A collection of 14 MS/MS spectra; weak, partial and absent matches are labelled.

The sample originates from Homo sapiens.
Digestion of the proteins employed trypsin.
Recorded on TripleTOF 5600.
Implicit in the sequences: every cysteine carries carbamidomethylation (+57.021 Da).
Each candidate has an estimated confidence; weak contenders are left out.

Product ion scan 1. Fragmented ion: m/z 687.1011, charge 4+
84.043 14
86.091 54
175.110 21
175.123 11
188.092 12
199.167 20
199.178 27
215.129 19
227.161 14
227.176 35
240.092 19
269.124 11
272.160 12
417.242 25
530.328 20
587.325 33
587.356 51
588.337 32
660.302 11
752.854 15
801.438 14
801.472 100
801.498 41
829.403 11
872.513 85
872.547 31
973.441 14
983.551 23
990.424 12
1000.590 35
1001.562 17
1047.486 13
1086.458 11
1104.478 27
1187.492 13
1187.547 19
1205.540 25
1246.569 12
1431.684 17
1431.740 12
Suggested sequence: IINTEQYMHSLTWQQALTGLLER
Assignment confidence: probable
PTMs: none
Organism: Homo sapiens
Measured neutral mass: 2744.375 Da
Ion assignments: 84.043 immonium E-H2O, 199.178 a2, 227.176 b2, 272.160 internal-LTG, 417.242 y3, 530.328 y4, 587.356 y5, 801.472 y7, 872.513 y8, 983.551 y9-NH3, 1000.590 y9, 1431.684 b12

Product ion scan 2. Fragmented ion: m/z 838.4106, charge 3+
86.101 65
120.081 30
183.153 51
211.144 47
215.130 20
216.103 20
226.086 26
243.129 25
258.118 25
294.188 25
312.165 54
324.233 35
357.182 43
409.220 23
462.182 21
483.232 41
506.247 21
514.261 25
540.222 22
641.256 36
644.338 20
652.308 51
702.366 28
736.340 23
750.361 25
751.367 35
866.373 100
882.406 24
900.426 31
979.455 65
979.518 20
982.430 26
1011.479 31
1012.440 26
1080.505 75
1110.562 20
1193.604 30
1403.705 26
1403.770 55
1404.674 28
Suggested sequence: TNFDYLQEVPILTLDVNEDFK
Assignment confidence: probable
PTMs: none
Organism: Homo sapiens
Measured neutral mass: 2512.210 Da
Ion assignments: 120.081 immonium F, 641.256 b5, 702.366 y12(2+), 736.340 b6-H2O, 751.367 y6, 866.373 y7, 882.406 b7, 979.455 y8, 1080.505 y9, 1193.604 y10, 1403.705 y12

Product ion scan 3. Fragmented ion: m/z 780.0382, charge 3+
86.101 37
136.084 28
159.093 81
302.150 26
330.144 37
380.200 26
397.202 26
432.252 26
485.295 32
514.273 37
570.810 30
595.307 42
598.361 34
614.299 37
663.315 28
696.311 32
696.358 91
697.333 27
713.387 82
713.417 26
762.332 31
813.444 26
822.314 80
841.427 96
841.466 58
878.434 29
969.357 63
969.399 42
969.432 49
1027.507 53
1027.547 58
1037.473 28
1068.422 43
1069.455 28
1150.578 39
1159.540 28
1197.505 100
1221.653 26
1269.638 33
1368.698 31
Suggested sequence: RSIAGIDQWLEVFCEQEEK at M+1
Assignment confidence: favoured
Measured neutral mass: 2337.093 Da (M+1 peak)
Ion assignments: 159.093 immonium W, 514.273 b9(2+), 570.810 b10(2+), 598.361 b6, 696.358 b7-NH3, 713.387 b7, 822.314 y6, 841.466 b8, 969.399 y7, 1027.547 b9, 1197.505 y9, 1269.638 b11

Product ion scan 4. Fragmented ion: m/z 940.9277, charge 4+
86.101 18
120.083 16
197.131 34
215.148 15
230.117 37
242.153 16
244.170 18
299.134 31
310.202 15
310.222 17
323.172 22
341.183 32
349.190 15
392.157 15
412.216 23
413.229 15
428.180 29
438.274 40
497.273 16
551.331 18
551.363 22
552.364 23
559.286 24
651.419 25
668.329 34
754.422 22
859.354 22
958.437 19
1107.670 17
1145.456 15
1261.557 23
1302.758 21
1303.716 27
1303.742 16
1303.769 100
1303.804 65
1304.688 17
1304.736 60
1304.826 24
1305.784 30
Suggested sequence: QQSTGAIPVTQACLMEDIEQWLSTDVGNDAEEPK
Assignment confidence: uncertain
Measured neutral mass: 3759.682 Da
Ion assignments: 244.170 y2, 428.180 b4-NH3, 668.329 b7-H2O, 958.437 y9, 1261.557 y12

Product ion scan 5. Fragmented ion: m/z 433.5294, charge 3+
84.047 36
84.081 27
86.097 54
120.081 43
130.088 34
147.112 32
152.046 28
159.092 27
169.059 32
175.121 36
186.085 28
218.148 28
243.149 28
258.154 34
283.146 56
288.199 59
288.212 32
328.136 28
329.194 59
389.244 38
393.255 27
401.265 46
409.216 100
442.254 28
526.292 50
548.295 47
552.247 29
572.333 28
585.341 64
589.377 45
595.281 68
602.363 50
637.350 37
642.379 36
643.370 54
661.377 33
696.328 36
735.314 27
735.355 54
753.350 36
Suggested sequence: GQSSWGTGESFR
Assignment confidence: secure
PTMs: none
Organism: Homo sapiens
Measured neutral mass: 1297.566 Da
Ion assignments: 120.081 immonium F, 159.092 immonium W, 169.059 b2-NH3, 175.121 y1, 186.085 b2, 409.216 y3, 595.281 y5, 696.328 y6, 753.350 y7

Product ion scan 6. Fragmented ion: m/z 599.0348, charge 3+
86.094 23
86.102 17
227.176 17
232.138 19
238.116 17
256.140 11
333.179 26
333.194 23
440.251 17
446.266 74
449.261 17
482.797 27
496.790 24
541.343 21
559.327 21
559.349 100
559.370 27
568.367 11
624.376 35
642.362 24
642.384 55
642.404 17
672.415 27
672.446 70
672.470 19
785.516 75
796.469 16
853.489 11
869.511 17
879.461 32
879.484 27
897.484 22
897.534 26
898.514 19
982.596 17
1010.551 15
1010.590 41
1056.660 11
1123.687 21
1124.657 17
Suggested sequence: LRASITPGTILIILTGR
Assignment confidence: secure
PTMs: none
Organism: Homo sapiens
Measured neutral mass: 1794.083 Da
Ion assignments: 86.094 immonium L/I, 232.138 y2, 333.194 y3, 440.251 b9-H2O(2+), 446.266 y4, 449.261 b9(2+), 496.790 b10-H2O(2+), 541.343 b5, 559.349 y5, 568.367 y11-H2O(2+), 624.376 b6-H2O, 642.384 b6, 672.446 y6, 785.516 y7, 796.469 b8, 879.484 b9-H2O, 982.596 a10, 1010.590 b10, 1056.660 y10, 1123.687 b11

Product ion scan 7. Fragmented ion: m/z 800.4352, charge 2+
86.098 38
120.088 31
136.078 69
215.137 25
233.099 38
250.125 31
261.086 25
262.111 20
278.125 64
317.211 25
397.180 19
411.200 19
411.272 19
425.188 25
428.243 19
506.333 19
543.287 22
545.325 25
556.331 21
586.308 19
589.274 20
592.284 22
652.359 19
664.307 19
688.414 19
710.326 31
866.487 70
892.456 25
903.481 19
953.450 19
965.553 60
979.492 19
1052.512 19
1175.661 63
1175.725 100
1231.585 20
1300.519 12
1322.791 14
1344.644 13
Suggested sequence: YNFPLVTLYATLGK
Assignment confidence: probable
PTMs: none
Organism: Homo sapiens
Measured neutral mass: 1598.856 Da
Ion assignments: 86.098 immonium L/I, 136.078 immonium Y, 261.086 b2-NH3, 397.180 a3, 425.188 b3, 652.359 y6, 866.487 y8, 965.553 y9, 1175.725 y11, 1322.791 y12

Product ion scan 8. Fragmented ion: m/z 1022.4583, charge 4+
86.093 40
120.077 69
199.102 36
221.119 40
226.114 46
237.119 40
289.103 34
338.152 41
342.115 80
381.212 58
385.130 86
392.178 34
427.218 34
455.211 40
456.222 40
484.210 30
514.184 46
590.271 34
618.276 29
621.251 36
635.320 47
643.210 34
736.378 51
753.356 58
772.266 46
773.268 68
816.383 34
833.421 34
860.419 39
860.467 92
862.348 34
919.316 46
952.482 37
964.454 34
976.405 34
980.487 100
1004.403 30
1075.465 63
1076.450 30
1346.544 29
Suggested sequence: NLPFPTYFPDGDEEELPEDLYDENVCQPGAPSITFA
Assignment confidence: uncertain
Measured neutral mass: 4085.804 Da
Ion assignments: 237.119 y2, 816.383 b7-NH3, 833.421 b7, 860.467 y9, 980.487 b8

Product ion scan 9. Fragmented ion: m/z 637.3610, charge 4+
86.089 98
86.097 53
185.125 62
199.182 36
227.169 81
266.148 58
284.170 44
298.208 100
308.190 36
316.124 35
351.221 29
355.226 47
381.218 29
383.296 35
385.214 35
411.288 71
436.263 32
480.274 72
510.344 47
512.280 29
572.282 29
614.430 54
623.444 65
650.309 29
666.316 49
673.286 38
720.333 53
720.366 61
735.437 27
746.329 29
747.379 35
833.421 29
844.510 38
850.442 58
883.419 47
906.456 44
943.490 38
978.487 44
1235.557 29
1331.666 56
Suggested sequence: LLALLVIPPAITPGTDQLGMFTHK
Assignment confidence: probable
PTMs: none
Organism: Homo sapiens
Measured neutral mass: 2545.415 Da
Ion assignments: 86.097 immonium L/I, 199.182 a2, 227.169 b2, 266.148 internal-PPA, 284.170 y2, 298.208 b3, 383.296 a4, 385.214 y3, 411.288 b4, 480.274 internal-PPAIT, 623.444 b6, 666.316 y12(2+), 720.333 y6, 833.421 y7, 943.490 y8-H2O

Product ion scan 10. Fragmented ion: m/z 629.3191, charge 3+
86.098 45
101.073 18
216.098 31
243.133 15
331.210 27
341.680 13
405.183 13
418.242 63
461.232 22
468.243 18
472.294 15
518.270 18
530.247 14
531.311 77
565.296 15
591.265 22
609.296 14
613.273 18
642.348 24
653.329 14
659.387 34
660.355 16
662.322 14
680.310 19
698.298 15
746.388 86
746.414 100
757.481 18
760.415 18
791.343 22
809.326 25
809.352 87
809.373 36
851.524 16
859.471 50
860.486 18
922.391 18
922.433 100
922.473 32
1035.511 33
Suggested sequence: (-17.03)-QLIDNRKLIETQM(+15.99)ER
Assignment confidence: probable
PTMs: cyclisation to pyroglutamate on the N-terminus and oxidation on M13
Organism: Homo sapiens
Measured neutral mass: 1884.935 Da
Ion assignments: 86.098 immonium L/I, 101.073 immonium Q, 405.183 y6(2+), 518.270 y8(2+), 660.355 y10(2+), 680.310 y5, 791.343 y6-H2O, 809.352 y6, 922.433 y7, 1035.511 y8

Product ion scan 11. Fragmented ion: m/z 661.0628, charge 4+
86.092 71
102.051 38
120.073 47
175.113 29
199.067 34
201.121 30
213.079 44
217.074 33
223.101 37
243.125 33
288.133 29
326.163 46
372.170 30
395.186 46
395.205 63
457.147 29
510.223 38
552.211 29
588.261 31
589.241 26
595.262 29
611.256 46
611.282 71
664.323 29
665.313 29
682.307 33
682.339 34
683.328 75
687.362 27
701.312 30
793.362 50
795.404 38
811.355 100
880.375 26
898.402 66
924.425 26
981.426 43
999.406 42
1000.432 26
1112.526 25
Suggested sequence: LSEEEILENPDLFLTSEATDYGR
Assignment confidence: probable
PTMs: none
Organism: Homo sapiens
Measured neutral mass: 2640.222 Da
Ion assignments: 201.121 b2, 395.205 y3, 510.223 y4, 588.261 b5, 611.282 y5, 682.307 y6, 683.328 b6-H2O, 793.362 y7-H2O, 811.355 y7, 880.375 y8-H2O, 898.402 y8, 981.426 y9-H2O, 1112.526 y10

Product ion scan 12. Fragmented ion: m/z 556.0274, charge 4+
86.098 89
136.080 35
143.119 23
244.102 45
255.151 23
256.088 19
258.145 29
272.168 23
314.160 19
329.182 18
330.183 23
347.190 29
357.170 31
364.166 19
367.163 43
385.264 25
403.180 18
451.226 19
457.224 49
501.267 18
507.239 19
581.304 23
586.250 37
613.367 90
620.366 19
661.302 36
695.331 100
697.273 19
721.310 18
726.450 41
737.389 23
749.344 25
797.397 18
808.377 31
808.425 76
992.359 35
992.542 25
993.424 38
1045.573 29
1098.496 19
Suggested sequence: DAGIEPGPDTYLALLNAYAEK
Assignment confidence: probable
PTMs: none
Organism: Homo sapiens
Measured neutral mass: 2220.080 Da
Ion assignments: 86.098 immonium L/I, 258.145 y2-H2O, 329.182 y3-H2O, 347.190 y3, 357.170 b4, 367.163 internal-PGPD, 581.304 y5, 695.331 y6, 808.425 y7, 992.542 y9

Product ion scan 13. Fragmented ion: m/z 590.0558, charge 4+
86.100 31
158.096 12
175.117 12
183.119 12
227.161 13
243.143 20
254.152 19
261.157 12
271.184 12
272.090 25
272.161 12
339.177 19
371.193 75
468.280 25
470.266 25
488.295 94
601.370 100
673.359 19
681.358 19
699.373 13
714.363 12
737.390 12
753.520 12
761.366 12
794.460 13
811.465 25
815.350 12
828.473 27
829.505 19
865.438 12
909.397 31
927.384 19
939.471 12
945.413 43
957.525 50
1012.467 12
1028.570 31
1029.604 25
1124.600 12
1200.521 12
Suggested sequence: LEQVSSDEGIGTLAENLLEALR
Assignment confidence: probable
PTMs: none
Organism: Homo sapiens
Measured neutral mass: 2356.194 Da
Ion assignments: 175.117 y1, 272.161 internal-IGT, 371.193 b3, 470.266 b4, 601.370 y5, 811.465 y7-NH3, 945.413 b9, 957.525 y8, 1028.570 y9

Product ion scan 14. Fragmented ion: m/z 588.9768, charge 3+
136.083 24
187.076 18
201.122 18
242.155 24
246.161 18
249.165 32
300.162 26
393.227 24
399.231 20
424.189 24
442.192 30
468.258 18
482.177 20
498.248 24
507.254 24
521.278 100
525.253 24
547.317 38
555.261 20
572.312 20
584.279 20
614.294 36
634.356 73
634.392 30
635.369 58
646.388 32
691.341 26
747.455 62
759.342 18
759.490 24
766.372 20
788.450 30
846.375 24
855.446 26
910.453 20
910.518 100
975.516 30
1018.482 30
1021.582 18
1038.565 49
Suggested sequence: ATSPADALQYLLQFAR
Assignment confidence: probable
PTMs: none
Organism: Homo sapiens
Measured neutral mass: 1763.909 Da
Ion assignments: 393.227 y3, 521.278 y4, 634.356 y5, 747.455 y6, 910.518 y7, 1018.482 b10, 1038.565 y8